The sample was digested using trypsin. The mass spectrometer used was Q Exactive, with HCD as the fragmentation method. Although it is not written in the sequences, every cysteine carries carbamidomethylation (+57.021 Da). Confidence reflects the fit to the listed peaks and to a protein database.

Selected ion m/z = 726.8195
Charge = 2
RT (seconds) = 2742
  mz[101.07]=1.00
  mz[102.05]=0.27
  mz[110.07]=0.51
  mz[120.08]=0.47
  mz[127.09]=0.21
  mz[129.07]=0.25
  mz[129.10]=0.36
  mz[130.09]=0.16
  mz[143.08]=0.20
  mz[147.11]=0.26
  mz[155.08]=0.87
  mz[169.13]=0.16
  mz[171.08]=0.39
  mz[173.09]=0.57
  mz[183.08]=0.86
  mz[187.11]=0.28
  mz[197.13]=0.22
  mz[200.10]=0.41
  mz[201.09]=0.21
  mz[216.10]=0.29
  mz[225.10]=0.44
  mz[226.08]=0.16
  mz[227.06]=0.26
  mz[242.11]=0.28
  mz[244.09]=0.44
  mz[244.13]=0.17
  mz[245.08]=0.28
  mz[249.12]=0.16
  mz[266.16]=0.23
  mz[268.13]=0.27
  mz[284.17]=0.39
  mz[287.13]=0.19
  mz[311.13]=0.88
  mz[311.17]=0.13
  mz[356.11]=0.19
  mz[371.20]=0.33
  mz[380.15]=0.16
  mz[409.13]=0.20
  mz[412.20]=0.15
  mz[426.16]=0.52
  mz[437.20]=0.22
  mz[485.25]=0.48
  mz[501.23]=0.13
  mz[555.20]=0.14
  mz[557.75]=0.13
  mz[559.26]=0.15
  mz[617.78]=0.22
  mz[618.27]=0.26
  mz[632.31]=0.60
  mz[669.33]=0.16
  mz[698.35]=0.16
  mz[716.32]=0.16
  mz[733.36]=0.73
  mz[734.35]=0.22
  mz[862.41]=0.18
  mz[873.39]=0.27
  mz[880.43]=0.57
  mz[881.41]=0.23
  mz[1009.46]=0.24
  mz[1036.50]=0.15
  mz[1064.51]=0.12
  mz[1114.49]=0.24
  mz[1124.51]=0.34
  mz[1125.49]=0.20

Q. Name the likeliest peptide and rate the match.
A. EAQDEFTFNSHK (almost certain)

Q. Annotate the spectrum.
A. imm. Q (101.07), a_1 (102.05), imm. H (110.07), imm. F (120.08), y_1-18 (129.10), y_1-17 (130.09), y_1 (147.11), a_2 (173.09), b_2-18 (183.08), internal-AQ (200.10), b_2 (201.09), internal-QD-28 (216.10), internal-SH (225.10), internal-DE-18 (227.06), internal-QD (244.09), internal-DE (245.08), internal-FT (249.12), y_2-18 (266.16), y_2 (284.17), b_3-18 (311.13), y_3 (371.20), b_4-18 (426.16), y_4 (485.25), b_5-18 (555.20), y_10-18^2+ (617.78), y_10-17^2+ (618.27), y_5 (632.31), y_6 (733.36), y_7-18 (862.41), y_7 (880.43), y_9 (1124.51)

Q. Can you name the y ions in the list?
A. y1, y2, y3, y4, y5, y6, y7 and y9.

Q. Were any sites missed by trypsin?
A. None present.